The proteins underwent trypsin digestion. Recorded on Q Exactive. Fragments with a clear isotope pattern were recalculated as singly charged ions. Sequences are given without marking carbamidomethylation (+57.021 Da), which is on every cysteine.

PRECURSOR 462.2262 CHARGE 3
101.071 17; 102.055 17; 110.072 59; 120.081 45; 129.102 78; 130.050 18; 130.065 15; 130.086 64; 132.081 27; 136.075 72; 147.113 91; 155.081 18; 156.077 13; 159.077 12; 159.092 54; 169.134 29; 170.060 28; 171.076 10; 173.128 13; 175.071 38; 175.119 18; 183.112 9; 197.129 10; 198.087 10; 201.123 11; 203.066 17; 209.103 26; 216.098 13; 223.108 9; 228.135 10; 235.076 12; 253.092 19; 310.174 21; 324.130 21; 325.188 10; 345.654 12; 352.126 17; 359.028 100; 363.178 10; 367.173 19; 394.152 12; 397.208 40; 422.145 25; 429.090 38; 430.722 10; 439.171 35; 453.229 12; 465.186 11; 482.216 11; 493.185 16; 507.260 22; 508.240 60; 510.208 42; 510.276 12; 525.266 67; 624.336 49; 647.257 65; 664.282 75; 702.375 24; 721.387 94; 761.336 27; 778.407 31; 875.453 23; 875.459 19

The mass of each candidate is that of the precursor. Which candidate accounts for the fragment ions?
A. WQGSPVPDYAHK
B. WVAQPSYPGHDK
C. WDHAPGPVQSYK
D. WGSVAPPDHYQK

C, namely WDHAPGPVQSYK.

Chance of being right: 0.99
Assignments: {"immonium Q": 101.071, "immonium H": 110.072, "y1-18": 129.102, "y1-17": 130.086, "immonium Y": 136.075, "y1": 147.113, "int. PG": 155.081, "immonium W": 159.092, "int. PV-28": 169.134, "int. PV": 197.129, "int. QS-18": 198.087, "int. HA": 209.103, "int. QS": 216.098, "int. VQ": 228.135, "int. DH": 253.092, "y2": 310.174, "int. DHA": 324.130, "int. PVQ": 325.188, "int. HAPG": 363.178, "y3": 397.208, "b3": 439.171, "a4": 482.216, "y4-18": 507.260, "y4-17": 508.240, "b4": 510.208, "y4": 525.266, "y5": 624.336, "b6": 664.282, "y6": 721.387, "b7": 761.336, "y7": 778.407, "y8": 875.459}